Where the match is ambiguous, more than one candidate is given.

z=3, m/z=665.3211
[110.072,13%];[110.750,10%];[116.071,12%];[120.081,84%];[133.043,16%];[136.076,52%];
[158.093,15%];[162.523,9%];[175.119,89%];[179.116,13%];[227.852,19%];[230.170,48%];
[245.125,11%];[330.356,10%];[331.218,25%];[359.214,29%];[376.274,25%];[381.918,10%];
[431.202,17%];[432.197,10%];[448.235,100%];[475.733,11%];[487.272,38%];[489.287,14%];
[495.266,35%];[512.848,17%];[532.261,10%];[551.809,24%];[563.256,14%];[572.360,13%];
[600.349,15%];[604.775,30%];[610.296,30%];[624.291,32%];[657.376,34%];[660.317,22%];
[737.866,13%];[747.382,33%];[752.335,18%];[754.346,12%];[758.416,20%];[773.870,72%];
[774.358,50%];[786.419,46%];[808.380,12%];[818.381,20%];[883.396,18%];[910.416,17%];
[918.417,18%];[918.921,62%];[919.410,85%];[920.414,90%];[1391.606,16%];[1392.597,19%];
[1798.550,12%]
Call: (tmt)-EQLGEFYEALDC(cam)LR and a sodium ion in place of a proton (+21.982 Da), position not fixed by the fragments (0.90)
From protein: Alpha-1-acid glycoprotein 1 (ORM1, P02763); Protein positions: 154-167; Observed mass: 1992.941 Da
Ion assignments:
mz,ion
120.081,imm(F)
133.043,imm(C(cam))
136.076,imm(Y)
158.093,y1-NH3
175.119,y1
230.170,whole tag
331.218,a1
359.214,b1
448.235,y3
487.272,b2
563.256,y4
572.360,a3
600.349,b3
604.775,y9++
657.376,b4
747.382,y6
754.346,y12++
786.419,b5
818.381,y13++

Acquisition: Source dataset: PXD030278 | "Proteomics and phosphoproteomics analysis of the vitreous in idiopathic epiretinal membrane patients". The sample was obtained from Homo sapiens. Sample conditions: material: vitreous humor. Peptides were generated by digestion with trypsin. Peptides were fragmented with HCD and the spectra were recorded on Orbitrap Exploris 480.